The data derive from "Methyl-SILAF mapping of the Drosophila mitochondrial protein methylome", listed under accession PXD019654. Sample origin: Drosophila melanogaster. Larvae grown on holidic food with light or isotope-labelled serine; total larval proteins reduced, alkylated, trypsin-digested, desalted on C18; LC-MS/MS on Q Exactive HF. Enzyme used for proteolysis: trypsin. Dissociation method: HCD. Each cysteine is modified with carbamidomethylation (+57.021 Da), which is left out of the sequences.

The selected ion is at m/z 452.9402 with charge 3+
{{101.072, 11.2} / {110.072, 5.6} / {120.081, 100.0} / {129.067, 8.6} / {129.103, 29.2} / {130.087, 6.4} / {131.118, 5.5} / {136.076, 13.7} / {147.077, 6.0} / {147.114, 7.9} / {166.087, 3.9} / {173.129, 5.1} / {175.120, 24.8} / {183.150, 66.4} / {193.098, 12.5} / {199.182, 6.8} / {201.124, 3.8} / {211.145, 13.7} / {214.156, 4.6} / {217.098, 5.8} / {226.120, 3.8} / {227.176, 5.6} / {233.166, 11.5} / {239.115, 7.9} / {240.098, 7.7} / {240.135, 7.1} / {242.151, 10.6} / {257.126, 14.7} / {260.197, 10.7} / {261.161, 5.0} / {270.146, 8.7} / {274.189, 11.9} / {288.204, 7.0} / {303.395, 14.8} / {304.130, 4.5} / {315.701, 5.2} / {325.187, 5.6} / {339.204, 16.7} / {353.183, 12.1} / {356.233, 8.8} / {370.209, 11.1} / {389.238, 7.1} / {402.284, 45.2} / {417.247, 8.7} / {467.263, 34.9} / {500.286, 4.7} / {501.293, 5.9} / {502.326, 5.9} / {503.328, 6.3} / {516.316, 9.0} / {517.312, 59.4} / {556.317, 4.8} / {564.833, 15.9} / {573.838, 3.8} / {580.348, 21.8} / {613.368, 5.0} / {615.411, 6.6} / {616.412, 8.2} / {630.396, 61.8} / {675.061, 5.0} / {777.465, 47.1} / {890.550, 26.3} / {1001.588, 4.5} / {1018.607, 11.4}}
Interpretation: PIQQLFLDKVR, probability 0.99
Calculated monoisotopic mass: 1355.7925 Da
Precursor error: +4.6 ppm
Share of listed intensity explained: 70%
Bonds covered: 9 of 10
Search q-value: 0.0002
Organism: Drosophila melanogaster
Termini: one end was not made by the enzyme
Assignments: {"immonium Q": 101.072, "immonium F": 120.081, "y1": 175.120, "a2": 183.150, "b2": 211.145, "internal IQ-CO": 214.156, "internal LF-CO": 233.166, "internal IQ": 242.151, "internal QQ": 257.126, "internal LF": 261.161, "y2": 274.189, "y5 2+": 315.701, "b3": 339.204, "internal IQQ": 370.209, "y6 2+": 389.238, "y3": 402.284, "b4": 467.263, "y4-NH3": 500.286, "y8-NH3 2+": 501.293, "y4": 517.312, "y9-H2O 2+": 564.833, "y9 2+": 573.838, "b5": 580.348, "y5-NH3": 613.368, "y5": 630.396, "y6": 777.465, "y7": 890.550, "y8-NH3": 1001.588, "y8": 1018.607}